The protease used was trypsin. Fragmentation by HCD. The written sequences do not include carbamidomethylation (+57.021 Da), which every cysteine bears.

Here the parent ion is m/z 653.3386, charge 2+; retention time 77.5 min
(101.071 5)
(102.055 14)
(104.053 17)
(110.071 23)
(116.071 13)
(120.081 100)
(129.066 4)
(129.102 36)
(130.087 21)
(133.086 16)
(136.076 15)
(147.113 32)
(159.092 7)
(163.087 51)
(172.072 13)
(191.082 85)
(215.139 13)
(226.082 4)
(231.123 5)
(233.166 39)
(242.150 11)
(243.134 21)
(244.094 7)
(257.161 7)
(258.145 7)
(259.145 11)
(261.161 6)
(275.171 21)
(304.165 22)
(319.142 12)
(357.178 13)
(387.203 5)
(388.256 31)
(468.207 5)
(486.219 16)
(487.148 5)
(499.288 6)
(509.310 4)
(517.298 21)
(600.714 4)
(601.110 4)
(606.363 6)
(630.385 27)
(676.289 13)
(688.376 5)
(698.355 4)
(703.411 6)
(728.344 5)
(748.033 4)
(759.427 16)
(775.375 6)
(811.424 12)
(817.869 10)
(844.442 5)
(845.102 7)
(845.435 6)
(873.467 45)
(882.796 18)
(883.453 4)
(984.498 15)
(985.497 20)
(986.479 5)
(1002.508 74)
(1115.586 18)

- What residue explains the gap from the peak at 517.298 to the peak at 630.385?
  The spacing comes out at 113.087. That corresponds to leucine or isoleucine (L/I), residue mass 113.084.

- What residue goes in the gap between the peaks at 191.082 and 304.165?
  A difference of 113.083 is observed; it matches leucine or isoleucine (L/I), residue mass 113.084.

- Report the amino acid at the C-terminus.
  K, that is, lysine.

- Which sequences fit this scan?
  [Carbamyl]-FIENELEIQK (99%)

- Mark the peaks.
  101.07 immonium Q | 102.06 immonium E | 120.08 immonium F | 129.10 y1-18 | 130.09 y1-17 | 147.11 y1 | 163.09 a1 | 191.08 b1 | 215.14 int IE-28 | 226.08 int EN-18 | 242.15 int IQ | 243.13 int IE | 244.09 int EN | 257.16 y2-18 | 258.15 y2-17 | 275.17 y2 | 304.17 b2 | 357.18 int IEN | 388.26 y3 | 486.22 int IENE | 499.29 y4-18 | 517.30 y4 | 630.39 y5 | 676.29 b5 | 759.43 y6 | 873.47 y7 | 984.50 y8-18 | 985.50 y8-17 | 1002.51 y8 | 1115.59 y9

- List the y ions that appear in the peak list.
  y1, y2, y3, y4, y5, y6, y7, y8 and y9.

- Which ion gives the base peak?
  The peak at m/z 120.081 belongs to immonium F, i.e. the immonium ion of phenylalanine.